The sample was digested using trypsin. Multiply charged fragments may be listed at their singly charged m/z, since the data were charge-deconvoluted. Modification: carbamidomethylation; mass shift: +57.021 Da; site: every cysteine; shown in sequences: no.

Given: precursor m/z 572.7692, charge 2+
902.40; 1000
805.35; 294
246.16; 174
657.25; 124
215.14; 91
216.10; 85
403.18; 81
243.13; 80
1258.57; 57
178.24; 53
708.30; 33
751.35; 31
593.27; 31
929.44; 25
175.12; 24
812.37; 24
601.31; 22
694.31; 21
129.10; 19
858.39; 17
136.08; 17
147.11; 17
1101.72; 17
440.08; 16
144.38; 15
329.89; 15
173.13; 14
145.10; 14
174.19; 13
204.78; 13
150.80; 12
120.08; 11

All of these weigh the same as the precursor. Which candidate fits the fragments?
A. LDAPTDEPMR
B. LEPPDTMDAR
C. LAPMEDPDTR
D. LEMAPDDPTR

Option B. Totals of matched b and y ions: 1 for A, 8 for B, 1 for C and 3 for D.

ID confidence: 99%
Explained peaks: y1 (175.12), a2 (215.14), b2 (243.13), y2 (246.16), y7++ (403.18), y5 (593.27), y6 (708.30), y7 (805.35), y8 (902.40)